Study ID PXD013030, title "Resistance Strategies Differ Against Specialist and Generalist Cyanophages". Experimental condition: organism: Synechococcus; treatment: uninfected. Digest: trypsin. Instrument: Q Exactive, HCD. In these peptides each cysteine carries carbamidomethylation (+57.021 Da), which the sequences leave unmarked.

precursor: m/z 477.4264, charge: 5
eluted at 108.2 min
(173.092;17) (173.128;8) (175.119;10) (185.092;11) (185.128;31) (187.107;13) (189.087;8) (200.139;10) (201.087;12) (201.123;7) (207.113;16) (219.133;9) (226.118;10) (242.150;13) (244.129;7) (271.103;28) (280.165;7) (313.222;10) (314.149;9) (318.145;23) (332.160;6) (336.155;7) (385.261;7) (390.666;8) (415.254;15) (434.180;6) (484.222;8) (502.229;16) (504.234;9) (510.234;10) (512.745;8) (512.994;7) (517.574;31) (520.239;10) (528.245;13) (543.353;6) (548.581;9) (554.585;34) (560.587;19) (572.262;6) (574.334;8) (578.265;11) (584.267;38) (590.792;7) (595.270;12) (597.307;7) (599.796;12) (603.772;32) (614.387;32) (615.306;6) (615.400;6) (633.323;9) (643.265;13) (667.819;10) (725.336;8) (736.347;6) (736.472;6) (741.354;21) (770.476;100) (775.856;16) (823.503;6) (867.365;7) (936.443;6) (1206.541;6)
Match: STFPSLAETDKPELSHDEKHD (prob. 99%)
Calculated mass: 2382.0975 Da; Precursor neutral mass: 2382.096 Da; Residues the ladder does not order: S1-T2, P4-S5, P12-L14, E18-K19, H20-D21
Annotation:
| m/z | ion |
|---|---|
| 189.087 | b2 |
| 271.103 | y2 |
| 314.149 | internal FPS-H2O |
| 318.145 | b3-H2O |
| 332.160 | internal FPS |
| 336.155 | b3 |
| 390.666 | y6++ |
| 434.180 | y7++ |
| 502.229 | b5-H2O |
| 510.234 | y4-H2O |
| 517.574 | y13+++ |
| 520.239 | b5 |
| 528.245 | y4 |
| 560.587 | y14+++ |
| 584.267 | y15+++ |
| 603.772 | y10++ |
| 633.323 | b6 |
| 643.265 | y5 |
| 667.819 | y11++ |
| 725.336 | y12++ |
| 775.856 | y13++ |
| 867.365 | y7 |
| 1206.541 | y10 |